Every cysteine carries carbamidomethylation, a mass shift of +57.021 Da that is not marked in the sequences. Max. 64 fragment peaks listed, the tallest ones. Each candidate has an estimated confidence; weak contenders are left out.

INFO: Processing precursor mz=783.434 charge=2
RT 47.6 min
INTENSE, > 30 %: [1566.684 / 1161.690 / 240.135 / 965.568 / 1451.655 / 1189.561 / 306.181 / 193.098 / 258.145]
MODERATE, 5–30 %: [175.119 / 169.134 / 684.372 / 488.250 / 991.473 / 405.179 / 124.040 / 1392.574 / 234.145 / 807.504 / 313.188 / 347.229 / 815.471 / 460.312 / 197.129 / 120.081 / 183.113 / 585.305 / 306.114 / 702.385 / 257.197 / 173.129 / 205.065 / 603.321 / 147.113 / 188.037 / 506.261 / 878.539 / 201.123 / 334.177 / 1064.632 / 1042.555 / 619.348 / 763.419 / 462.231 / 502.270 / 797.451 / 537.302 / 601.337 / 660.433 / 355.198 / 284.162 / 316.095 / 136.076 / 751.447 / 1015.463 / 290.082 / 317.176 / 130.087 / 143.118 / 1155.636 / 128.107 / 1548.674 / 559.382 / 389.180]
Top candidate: VTGM[+15.9949]PVSAFTVILSK (0.99)
PTMs: oxidation on M4 | Chemical formula: C71H120N16O21S | Calculated monoisotopic mass: 1564.8535 Da | Intensity explained: 44% | Cleavages seen: 13 of 14 | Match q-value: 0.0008 | Source protein: Collagen alpha-1(X) chain (Col10a1, Q05306) | Residues: 546-560 | Organism: Mus musculus | Observed mass: 1564.853 Da | Cleavage: one end was not made by the enzyme | Residues whose order the peaks leave open: V1-T2
Fragment matches: 120.081 = imm. F | 130.087 = y1-17 | 147.113 = y1 | 173.129 = a2 | 183.113 = b2-18 | 201.123 = b2 | 234.145 = y2 | 240.135 = b3-18 | 258.145 = b3 | 284.162 = internal PVS | 306.114 = internal TGM[+15.9949] | 347.229 = y3 | 355.198 = internal PVSA | 405.179 = b4 | 460.312 = y4 | 502.270 = internal PVSAF | 537.302 = b6-64 | 559.382 = y5 | 660.433 = y6 | 807.504 = y7 | 878.539 = y8 | 965.568 = y9 | 1042.555 = b11-64 | 1064.632 = y10 | 1155.636 = b12-64 | 1161.690 = y11

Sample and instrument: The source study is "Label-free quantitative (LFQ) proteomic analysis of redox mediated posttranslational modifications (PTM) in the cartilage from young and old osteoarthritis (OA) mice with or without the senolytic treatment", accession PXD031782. This one is from Mus musculus. Experimental condition: strain: C57BL/6; material: knee joint cartilage; health: osteoarthritis (anterior cruciate ligament transection). enzyme=trypsin. The instrument used was Q Exactive HF.